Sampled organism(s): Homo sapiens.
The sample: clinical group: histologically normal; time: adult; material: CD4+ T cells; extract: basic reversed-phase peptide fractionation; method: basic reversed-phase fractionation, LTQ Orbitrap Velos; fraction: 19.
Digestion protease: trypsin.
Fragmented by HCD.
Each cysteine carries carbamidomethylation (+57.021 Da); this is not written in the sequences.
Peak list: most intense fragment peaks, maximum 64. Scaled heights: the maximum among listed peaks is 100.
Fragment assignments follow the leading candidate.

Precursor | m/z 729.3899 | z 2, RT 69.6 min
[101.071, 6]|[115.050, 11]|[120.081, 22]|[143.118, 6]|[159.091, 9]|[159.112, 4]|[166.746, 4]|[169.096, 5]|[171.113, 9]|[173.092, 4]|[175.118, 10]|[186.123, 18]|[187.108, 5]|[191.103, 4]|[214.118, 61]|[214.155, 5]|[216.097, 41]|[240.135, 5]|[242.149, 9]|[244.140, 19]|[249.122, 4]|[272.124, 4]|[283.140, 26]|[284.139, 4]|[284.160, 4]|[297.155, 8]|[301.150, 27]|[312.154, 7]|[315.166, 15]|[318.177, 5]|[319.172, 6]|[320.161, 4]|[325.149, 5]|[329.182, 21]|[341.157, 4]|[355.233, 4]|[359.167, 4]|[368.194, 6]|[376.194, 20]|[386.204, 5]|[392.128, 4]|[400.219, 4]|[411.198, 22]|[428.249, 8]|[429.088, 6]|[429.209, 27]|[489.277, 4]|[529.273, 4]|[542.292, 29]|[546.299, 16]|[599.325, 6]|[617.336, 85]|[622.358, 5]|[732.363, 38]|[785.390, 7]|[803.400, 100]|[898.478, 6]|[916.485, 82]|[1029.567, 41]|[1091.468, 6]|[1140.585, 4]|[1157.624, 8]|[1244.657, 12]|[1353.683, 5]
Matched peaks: 803.400 y(9), 617.336 y(7), 916.485 y(10), 214.118 b(2), 216.097 int(SQ), 1029.567 y(11), 732.363 y(8), 542.292 b(5), 429.209 b(4), 301.150 b(3), 283.140 b(3)-H2O, 411.198 b(4)-H2O, 329.182 int(SQL), 376.194 y(4), 244.140 y(2)-H2O, 186.123 a(2), 546.299 y(6), 315.166 int(VSQ), 1244.657 y(13), 115.050 b(1), 175.118 y(1), 171.113 int(GI), 242.149 int(QL), 428.249 int(VSQL), 1157.624 y(12), 297.155 int(VSQ-H2O), 785.390 y(9)-H2O, 101.071 imm Q, 143.118 int(GI-CO), 599.325 y(7)-H2O, 898.478 y(10)-H2O, 319.172 y(3), 214.155 int(QL-CO), 187.108 int(VS), 169.096 int(VS-H2O), 489.277 y(5), 355.233 int(QLI), 359.167 y(4)-NH3, 529.273 y(6)-NH3, 159.112 int(VS-CO)
What it could be:
  [Carbamyl]-AVSQLIADAGIGGSR	99%
Modified residues: carbamylation on the N-terminus
Molecular formula: C60H104N20O22
Calculated monoisotopic mass: 1456.7634 Da
Error: +1.3 ppm
Backbone bonds with an ion: 13 of 14
Protein match: Dedicator of cytokinesis protein 10 (DOCK10, Q96BY6)
Protein positions: 1613-1627
Protein's organism: Homo sapiens
Precursor neutral mass: 1456.765 Da